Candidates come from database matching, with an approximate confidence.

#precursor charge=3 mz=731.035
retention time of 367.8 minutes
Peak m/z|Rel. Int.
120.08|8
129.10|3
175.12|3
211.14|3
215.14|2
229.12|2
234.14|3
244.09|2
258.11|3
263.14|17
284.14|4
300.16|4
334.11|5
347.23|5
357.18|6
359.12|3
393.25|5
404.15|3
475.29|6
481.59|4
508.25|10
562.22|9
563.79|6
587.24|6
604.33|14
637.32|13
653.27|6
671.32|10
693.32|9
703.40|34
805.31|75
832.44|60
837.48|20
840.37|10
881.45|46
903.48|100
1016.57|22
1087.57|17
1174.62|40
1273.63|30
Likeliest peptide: AM(+15.99)DLDQDVLSALAEVEQLSK
Estimated probability: 0.99
Mods: oxidation on M2 | Elemental formula: C92H155N23O36S | Calculated monoisotopic mass: 2190.0726 Da | Matched intensity: 63% | Cleavages seen: 12 of 19 | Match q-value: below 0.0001 | Protein: Laminin subunit beta-1 (LAMB1, P07942) | Residues: 1444-1463 | Organism: Homo sapiens
Peak assignments: 129.10 is y_1-H2O | 229.12 is DL internal | 234.14 is y_2 | 244.09 is DQ internal | 258.11 is EQ internal | 300.16 is AEV internal | 334.11 is b_3 | 347.23 is y_3 | 357.18 is LDQ internal | 359.12 is DQD internal | 475.29 is y_4 | 562.22 is b_5 | 604.33 is y_5 | 703.40 is y_6 | 805.31 is b_7 | 832.44 is y_7 | 903.48 is y_8 | 1016.57 is y_9 | 1174.62 is y_11

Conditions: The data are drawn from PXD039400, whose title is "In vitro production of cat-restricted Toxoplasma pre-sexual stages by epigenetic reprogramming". The study covers Homo sapiens and Toxoplasma gondii RH. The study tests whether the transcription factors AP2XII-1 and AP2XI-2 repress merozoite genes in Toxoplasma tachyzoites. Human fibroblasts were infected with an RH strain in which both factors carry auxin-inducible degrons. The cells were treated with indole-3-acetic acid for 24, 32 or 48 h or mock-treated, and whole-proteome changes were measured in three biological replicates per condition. Conditions of this sample: strain: RH AP2XII-1 mAID / AP2XI-2 mAID; material: infected human foreskin fibroblast cells; genotype: AP2XII-1 and AP2XI-2 conditional double knockdown (auxin-inducible degron); treatment: indole-3-acetic acid (AP2 depletion); time: 48 h; medium: DMEM with 10% fetal bovine serum. The digestion used trypsin. The spectra were recorded on Q Exactive HF.